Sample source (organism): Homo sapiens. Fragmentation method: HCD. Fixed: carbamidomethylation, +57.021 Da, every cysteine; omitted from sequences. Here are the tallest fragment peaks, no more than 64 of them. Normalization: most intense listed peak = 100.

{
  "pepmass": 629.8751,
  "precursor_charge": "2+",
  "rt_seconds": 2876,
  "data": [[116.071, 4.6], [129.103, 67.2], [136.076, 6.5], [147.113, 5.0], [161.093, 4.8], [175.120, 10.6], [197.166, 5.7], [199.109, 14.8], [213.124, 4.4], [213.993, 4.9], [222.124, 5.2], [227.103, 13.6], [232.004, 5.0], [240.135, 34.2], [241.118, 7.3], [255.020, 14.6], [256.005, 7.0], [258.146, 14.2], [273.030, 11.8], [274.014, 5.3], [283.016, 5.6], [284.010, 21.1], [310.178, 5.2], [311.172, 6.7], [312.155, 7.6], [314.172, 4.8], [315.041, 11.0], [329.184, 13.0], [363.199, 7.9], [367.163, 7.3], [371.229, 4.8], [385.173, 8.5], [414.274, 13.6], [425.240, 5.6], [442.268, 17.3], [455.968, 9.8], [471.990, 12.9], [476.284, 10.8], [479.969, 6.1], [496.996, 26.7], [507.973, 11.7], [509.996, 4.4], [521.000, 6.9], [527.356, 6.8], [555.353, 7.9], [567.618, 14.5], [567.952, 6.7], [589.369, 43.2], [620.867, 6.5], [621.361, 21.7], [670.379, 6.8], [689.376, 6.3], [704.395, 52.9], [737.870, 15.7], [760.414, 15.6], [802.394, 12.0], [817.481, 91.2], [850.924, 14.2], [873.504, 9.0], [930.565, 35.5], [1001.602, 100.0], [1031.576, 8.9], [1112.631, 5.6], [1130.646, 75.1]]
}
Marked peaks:
y1: 175.120
y3: 363.199
y4: 476.284
y5: 589.369
y6: 704.395
y7: 817.481
y8: 930.565
y9: 1001.602
y10: 1130.646
b2: 258.146
b3: 329.184
b4: 442.268
b5: 555.353
b6: 670.379
y10-H2O: 1112.631
b2-H2O: 240.135
b2-NH3: 241.118
b3-H2O: 311.172
b3-NH3: 312.155
b4-NH3: 425.240
a4: 414.274
a5: 527.356
p-H2O^2: 620.867
p-NH3^2: 621.361
internal-EAI: 314.172
Interpretation: KEAILDIITSR
P(correct): 0.99
PTMs: none; Precursor error: +5.1 ppm; Share of listed intensity explained: 59%; From protein: Annexin A6 (ANXA6, P08133); Observed mass: 1257.736 Da; Order not shown by the fragments: T9-S10